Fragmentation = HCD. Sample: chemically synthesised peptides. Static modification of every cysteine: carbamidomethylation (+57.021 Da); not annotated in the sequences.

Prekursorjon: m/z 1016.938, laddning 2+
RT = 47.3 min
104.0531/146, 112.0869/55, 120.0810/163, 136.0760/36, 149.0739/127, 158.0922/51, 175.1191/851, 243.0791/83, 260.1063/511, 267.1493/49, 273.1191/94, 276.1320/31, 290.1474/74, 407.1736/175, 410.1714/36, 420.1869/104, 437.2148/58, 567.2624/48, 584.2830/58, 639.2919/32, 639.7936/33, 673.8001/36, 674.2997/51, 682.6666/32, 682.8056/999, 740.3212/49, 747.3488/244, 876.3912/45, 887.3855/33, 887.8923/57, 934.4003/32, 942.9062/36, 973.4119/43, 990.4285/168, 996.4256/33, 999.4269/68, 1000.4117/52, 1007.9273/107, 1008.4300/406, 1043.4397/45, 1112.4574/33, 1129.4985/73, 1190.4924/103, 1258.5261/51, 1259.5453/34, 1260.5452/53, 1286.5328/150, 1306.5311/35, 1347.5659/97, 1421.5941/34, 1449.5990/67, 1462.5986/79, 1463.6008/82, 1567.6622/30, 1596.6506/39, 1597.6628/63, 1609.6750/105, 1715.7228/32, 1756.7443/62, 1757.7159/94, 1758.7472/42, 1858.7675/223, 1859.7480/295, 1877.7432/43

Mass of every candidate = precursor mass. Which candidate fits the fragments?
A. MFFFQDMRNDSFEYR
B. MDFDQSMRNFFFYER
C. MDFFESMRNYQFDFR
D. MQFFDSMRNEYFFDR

D. Totals of matched b and y ions: 2 for A, 2 for B, 6 for C and 18 for D.

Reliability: confident
Fragment matches: 682.81 y10 2+; 175.12 y1; 260.11 b2; 1008.43 prec-NH3 2+; 747.35 y5; 1858.77 b14; 407.17 b3; 990.43 y7; 120.08 imm F; 1286.53 b10; 104.05 imm M; 1007.93 prec-H2O 2+; 1609.68 y12-NH3; 420.19 y3-NH3; 1347.57 y10-NH3; 273.12 y2-NH3; 243.08 b2-NH3; 1463.60 y11-NH3 13C; 1462.60 y11-NH3; 290.15 y2; 1129.50 y8-NH3; 1449.60 b11; 1597.66 b12 13C; 1756.74 y13-NH3; 584.28 y4; 437.21 y3; 887.89 y13 2+ 13C; 112.09 imm R-NH3; 1260.55 y9-NH3; 158.09 y1-NH3; 674.30 y10-NH3 2+; 740.32 y11 2+; 567.26 y4-NH3; 876.39 y6; 1043.44 b8; 973.41 y7-NH3; 1596.65 b12; 136.08 imm Y; 410.17 int FFD; 942.91 y14-NH3 2+; 673.80 y10-H2O 2+; 1259.55 y9-H2O; 1421.59 a11; 887.39 y13 2+; 639.79 y9 2+ 13C; 639.29 y9 2+; 276.13 int QF